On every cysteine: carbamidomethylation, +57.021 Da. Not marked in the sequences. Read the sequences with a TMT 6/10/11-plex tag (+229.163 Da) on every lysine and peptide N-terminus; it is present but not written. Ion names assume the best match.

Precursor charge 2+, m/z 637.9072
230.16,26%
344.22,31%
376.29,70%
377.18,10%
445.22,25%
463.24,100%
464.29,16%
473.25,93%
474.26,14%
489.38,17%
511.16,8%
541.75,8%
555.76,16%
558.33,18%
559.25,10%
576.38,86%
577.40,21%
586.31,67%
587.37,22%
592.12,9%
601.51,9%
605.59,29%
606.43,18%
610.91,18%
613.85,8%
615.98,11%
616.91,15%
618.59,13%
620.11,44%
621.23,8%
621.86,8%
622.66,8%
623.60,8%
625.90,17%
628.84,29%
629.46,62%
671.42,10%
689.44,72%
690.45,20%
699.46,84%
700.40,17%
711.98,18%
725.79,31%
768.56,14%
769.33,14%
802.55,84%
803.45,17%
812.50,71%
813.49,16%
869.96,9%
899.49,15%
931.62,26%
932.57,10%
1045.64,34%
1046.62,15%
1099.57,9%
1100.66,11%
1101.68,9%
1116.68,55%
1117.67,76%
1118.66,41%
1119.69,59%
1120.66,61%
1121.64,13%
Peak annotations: 344.22 b1 | 376.29 y1 | 377.18 y1 M+1 | 445.22 a2 | 463.24 y2 | 464.29 y2 M+1 | 473.25 b2 | 474.26 b2 M+1 | 558.33 a3 | 576.38 y3 | 577.40 y3 M+1 | 586.31 b3 | 587.37 b3 M+1 | 628.84 prec-H2O^2 | 671.42 y4-H2O or a4 | 689.44 y4 | 690.45 y4 M+1 | 699.46 b4 | 700.40 b4 M+1 | 802.55 y5 | 803.45 y5 M+1 | 812.50 b5 | 813.49 b5 M+1 | 899.49 b6 | 931.62 y6 | 932.57 y6 M+1
Interpretation: NELLLSK (99%)
Formula: C52[13C]8H105N11[15N]2O16; Calculated monoisotopic mass: 1273.8011 Da; Error: -1.0 ppm; Matched intensity: 55%; From protein: Coiled-coil domain-containing protein 93 (Ccdc93, Q7TQK5); Position in protein: 617-623; Residues whose order the peaks leave open: none

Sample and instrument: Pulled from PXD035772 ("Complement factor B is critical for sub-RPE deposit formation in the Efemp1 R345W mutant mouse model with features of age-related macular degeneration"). The sample derives from Mus musculus. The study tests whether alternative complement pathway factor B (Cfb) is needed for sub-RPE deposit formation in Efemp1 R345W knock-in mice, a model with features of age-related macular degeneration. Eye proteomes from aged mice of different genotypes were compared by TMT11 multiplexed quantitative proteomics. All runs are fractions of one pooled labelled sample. Proteolysis was carried out with trypsin. Instrument: Orbitrap Fusion Lumos, CID. Expect fragment mass errors of up to 0.5 m/z.